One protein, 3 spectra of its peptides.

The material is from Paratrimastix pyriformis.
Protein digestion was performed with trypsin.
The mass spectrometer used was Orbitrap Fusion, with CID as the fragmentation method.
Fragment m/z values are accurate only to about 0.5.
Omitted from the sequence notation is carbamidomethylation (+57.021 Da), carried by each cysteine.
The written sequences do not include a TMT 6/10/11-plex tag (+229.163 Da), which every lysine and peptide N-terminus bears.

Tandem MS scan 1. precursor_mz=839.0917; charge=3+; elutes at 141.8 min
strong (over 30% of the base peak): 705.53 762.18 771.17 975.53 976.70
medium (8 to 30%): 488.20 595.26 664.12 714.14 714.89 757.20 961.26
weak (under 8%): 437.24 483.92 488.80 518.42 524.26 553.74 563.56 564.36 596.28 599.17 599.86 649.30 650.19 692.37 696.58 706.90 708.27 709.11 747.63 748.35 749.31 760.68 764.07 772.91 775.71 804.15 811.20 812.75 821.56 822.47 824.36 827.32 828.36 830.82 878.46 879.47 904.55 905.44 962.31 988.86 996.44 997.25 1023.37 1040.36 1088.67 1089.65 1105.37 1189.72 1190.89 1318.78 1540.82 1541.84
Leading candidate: HWLGDQCAETLPGLLASFDR
Estimated confidence: confident
Alternative assignments: none
Peaks accounted for: y3+ = 437.24; y4+ = 524.26; y5+ = 595.26; y7+ = 821.56; y8+ = 878.46; y9+ = 975.53; y9++ = 488.20; y10+ = 1088.67; y11+ = 1189.72; y12+ = 1318.78; b9++ = 664.12; b10++ = 714.14; b11+ = 1540.82; b11++ = 771.17; b14++ = 904.55; b15++ = 961.26; b16++ = 996.44; b10-H2O++ = 705.53; y5+ iso1 = 596.28; y11+ iso1 = 1190.89

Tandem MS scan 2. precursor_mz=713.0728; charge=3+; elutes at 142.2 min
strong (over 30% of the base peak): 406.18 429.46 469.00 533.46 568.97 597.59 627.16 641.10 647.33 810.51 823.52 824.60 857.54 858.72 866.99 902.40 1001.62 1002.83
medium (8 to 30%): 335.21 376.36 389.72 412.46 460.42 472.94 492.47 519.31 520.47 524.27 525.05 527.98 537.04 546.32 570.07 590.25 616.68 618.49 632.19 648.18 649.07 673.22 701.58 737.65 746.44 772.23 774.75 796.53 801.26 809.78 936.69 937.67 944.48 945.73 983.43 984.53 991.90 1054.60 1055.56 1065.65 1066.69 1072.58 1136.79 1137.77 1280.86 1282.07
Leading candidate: LLNGPVLEAGSPLGALACR
Estimated confidence: confident
Alternative assignments: none
Peaks accounted for: y2+ = 335.21; y3+ = 406.18; y4+ = 519.31; y5+ = 590.25; y6+ = 647.33; y8+ = 857.54; y8++ = 429.46; y9+ = 944.48; y9++ = 472.94; y10+ = 1001.62; y11+ = 1072.58; y11++ = 537.04; b6+ = 823.52; b7+ = 936.69; b7++ = 469.00; b8+ = 1065.65; b8++ = 533.46; b9+ = 1136.79; b9++ = 568.97; b10++ = 597.59; b11+ = 1280.86; b11++ = 641.10; b13++ = 746.44; b14++ = 774.75; b16++ = 866.99; b17++ = 902.40; y10-H2O++ = 492.47; y11-H2O+ = 1054.60; y11-H2O++ = 527.98; y4+ iso1 = 520.47; y6+ iso1 = 648.18; b6+ iso1 = 824.60; y8+ iso1 = 858.72; b7+ iso1 = 937.67; b9+ iso1 = 1137.77

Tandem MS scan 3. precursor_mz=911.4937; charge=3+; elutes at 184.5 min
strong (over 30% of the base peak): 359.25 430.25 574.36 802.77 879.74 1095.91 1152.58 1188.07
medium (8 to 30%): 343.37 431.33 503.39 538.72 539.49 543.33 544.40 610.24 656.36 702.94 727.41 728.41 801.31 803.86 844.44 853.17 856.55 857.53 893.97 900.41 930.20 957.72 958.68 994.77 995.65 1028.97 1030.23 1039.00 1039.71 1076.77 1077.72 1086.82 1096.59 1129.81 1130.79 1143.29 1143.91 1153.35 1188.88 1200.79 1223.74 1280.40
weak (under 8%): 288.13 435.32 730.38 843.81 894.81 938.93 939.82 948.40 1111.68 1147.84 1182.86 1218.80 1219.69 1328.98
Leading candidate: LCQVAFGAAADAQATATEALLAALR
Estimated confidence: confident
Alternative assignments: none
Peaks accounted for: y2+ = 288.13; y3+ = 359.25; y4+ = 430.25; y5+ = 543.33; y6+ = 656.36; y7+ = 727.41; y8+ = 856.55; y11+ = 1129.81; y12+ = 1200.79; y13+ = 1328.98; b1+ = 343.37; b2+ = 503.39; b4+ = 730.38; b5+ = 801.31; b6+ = 948.40; b8+ = 1076.77; b9+ = 1147.84; b9++ = 574.36; b10+ = 1218.80; b12++ = 702.94; b14++ = 802.77; b15++ = 853.17; b17++ = 938.93; b19++ = 1039.00; b20++ = 1095.91; b21++ = 1152.58; b22++ = 1188.07; y11-H2O+ = 1111.68; b15-H2O++ = 843.81; b16-H2O++ = 879.74; b17-H2O++ = 930.20; b18-H2O++ = 994.77; b19-H2O++ = 1030.23; b20-H2O++ = 1086.82; b21-H2O++ = 1143.29; y9+ or y20-H2O++ = 957.72; y4+ iso1 = 431.33; y5+ iso1 = 544.40; y8+ iso1 = 857.53; b8+ iso1 = 1077.72; y11+ iso1 = 1130.79

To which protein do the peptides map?
UBR-type domain-containing protein (PAPYR_8638, A0ABQ8UDN7).